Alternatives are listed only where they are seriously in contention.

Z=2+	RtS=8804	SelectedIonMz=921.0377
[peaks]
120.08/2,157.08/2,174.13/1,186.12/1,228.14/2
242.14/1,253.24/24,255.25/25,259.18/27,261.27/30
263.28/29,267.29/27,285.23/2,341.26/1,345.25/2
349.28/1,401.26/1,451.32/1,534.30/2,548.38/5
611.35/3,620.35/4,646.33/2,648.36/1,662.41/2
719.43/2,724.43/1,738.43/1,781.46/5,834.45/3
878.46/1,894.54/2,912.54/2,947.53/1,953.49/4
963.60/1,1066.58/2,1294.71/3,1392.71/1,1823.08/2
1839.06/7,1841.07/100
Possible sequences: {"[TMTpro]-DSLVDIIGIC[Carbamidomethyl]K[TMTpro]": 0.90}
PTMs: a TMTpro tag on the N-terminus, carbamidomethylation on C10 and a TMTpro tag on K11
Molecular formula: C69[13C]14H143N15[15N]4O24S
Calculated mass: 1840.0625 Da
Matched intensity: 37%
Observed mass: 1840.061 Da
Stretches of unproven order: D1-L3
Assignments: 1841.07 (p), 781.46 (y4), 620.35 (b3), 834.45 (b5), 611.35 (y2), 912.54 (p-17^2), 894.54 (y5), 719.43 (b4), 947.53 (b6), 724.43 (y3), 451.32 (y1)

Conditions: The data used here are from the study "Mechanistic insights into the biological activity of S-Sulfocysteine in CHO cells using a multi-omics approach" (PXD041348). Sample origin: Cricetulus griseus. Experimental condition: run type: fraction series; strain: CHO-K1 GS; material: cells; extract: tryptic peptides, high pH reversed-phase fraction; fraction: fraction 3. Proteins were subjected to digestion with trypsin. These spectra were measured on timsTOF Pro.